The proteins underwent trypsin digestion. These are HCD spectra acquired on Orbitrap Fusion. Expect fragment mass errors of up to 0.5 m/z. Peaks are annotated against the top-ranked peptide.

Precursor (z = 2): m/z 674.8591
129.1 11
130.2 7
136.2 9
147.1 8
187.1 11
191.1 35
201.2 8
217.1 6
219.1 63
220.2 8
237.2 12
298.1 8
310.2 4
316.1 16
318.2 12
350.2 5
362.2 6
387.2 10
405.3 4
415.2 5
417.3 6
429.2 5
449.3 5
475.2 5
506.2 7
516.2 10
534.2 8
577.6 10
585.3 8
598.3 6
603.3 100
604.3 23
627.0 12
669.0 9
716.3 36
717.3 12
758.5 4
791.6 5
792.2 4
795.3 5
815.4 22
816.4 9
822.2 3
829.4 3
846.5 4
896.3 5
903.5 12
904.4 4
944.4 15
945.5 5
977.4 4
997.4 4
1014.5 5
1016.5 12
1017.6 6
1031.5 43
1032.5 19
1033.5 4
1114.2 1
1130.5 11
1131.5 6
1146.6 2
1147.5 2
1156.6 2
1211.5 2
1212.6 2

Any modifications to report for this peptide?
No, nothing to report.

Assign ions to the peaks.
147.1 [y1] | 362.2 [y4] | 449.3 [y5] | 603.3 [y7] | 716.3 [y8] | 815.4 [y9] | 944.4 [y10] | 1031.5 [y11] | 1130.5 [y12] | 219.1 [b2] | 318.2 [b3] | 405.3 [b4] | 534.2 [b5] | 1131.5 [b12] | 129.1 [y1-H2O] | 585.3 [y7-H2O] | 1014.5 [y11-NH3] | 387.2 [b4-H2O] | 516.2 [b5-H2O] | 191.1 [a2] | 1016.5 [a11] | 604.3 [y7 isotope] | 717.3 [y8 isotope] | 816.4 [y9 isotope] | 945.5 [y10 isotope] | 1032.5 [y11 isotope]

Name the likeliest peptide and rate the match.
1. AFVSEVLPGSGSAK [almost certain, 99%]

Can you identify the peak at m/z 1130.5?
The signal at m/z 1130.5 is annotated y12: the last 12 residues (VSEVLPGSGSAK), charge 1+.

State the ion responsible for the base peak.
m/z 603.3 = y7; the last 7 residues (PGSGSAK), charge 1+.

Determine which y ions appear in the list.
y1, y4, y5, y7, y8, y9, y10, y11 and y12.